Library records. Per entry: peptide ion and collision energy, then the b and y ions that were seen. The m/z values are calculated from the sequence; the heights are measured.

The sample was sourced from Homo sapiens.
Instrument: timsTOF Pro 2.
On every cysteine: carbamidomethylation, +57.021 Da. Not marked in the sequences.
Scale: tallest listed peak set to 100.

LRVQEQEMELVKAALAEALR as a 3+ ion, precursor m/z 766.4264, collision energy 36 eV
270.192 13 b2+
288.203 56 y2+
359.240 14 y3+
471.790 30 y9++
507.755 43 b8++
521.324 76 y10++
559.320 100 y5+
572.277 86 b9++
577.866 51 y11++
626.362 51 b5+
628.819 77 b10++
672.404 13 y6+
707.908 13 y13++
742.401 34 b12++
743.441 13 y7+
754.421 54 b6+
777.919 78 b13++
813.438 48 b14++
814.478 44 y8+
836.459 15 y15++
883.463 62 b7+
942.573 28 y9+
1014.504 14 b8+
1014.543 14 y18++
1041.641 52 y10+
1143.546 18 b9+
1154.726 42 y11+
1256.630 28 b10+
1283.768 29 y12+
1355.699 42 b11+
1414.809 27 y13+

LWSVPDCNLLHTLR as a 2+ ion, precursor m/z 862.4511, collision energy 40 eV
288.203 82 y2+
300.171 47 b2+
387.203 46 b3+
389.251 39 y3+
486.271 9 b4+
526.310 40 y4+
639.394 14 y5+
752.478 10 y6+
866.521 24 y7+
1026.551 23 y8+
1085.508 18 b9+
1141.578 12 y9+
1198.593 39 b10+
1238.631 100 y10+
1424.731 18 y12+

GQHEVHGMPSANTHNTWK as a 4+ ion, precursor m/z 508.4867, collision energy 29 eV
333.192 36 y2+
343.174 40 y5++
344.662 100 b6++
373.172 71 b7++
438.693 100 b8++
452.189 35 b4+
529.754 70 y9++
530.735 70 b10++
548.283 75 y4+
566.254 43 b11++
578.281 52 y10++
623.275 60 b12++
685.342 35 y5+
745.338 41 b7+
786.389 16 y6+
876.378 43 b8+
971.469 17 y8+
1058.501 16 y9+

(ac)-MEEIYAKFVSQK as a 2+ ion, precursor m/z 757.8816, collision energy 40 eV
303.101 30 b2+
362.203 68 y3+
432.144 100 b3+
461.272 51 y4+
545.228 95 b4+
608.340 39 y5+
708.291 50 b5+
736.435 51 y6+
779.328 44 b6+
807.472 90 y7+
907.423 36 b7+
970.536 84 y8+
1054.491 52 b8+
1083.620 11 y9+
1153.560 11 b9+
1212.662 35 y10+
1368.650 14 b11+